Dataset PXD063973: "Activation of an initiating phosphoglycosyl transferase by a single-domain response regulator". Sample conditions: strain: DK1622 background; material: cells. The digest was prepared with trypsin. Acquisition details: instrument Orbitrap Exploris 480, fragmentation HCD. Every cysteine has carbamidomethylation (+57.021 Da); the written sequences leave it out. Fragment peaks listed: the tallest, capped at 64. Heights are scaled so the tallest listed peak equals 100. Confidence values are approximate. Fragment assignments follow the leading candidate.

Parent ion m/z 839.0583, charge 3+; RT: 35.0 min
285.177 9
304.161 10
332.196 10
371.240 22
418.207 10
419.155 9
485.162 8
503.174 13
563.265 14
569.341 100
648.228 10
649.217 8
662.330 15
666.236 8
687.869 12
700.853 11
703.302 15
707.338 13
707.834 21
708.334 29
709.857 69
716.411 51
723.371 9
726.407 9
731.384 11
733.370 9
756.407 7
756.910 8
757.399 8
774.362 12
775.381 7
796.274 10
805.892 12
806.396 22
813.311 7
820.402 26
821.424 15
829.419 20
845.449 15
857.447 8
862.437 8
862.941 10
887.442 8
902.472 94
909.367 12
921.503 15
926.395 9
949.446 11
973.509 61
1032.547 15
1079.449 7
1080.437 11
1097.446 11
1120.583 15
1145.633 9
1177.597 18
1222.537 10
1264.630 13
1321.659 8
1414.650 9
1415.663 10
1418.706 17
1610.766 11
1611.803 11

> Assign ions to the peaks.
371.24 = y3; 569.34 = y5; 285.18 = y5++; 716.41 = y6; 845.45 = y7; 902.47 = y8; 973.51 = y9; 1120.58 = y10; 1177.60 = y11; 1264.63 = y12; 1321.66 = y13; 1418.71 = y14; 709.86 = y14++; 503.17 = b5; 666.24 = b6; 813.31 = b7; 926.40 = b8; 1097.45 = b10; 700.85 = y14-H2O++; 485.16 = b5-H2O; 648.23 = b6-H2O; 649.22 = b6-NH3; 796.27 = b7-NH3; 909.37 = b8-NH3; 1079.45 = b10-H2O; 1080.44 = b10-NH3

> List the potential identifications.
DDGNTYFLGNPGSGFAGEFPTPVR
Estimated confidence: 99%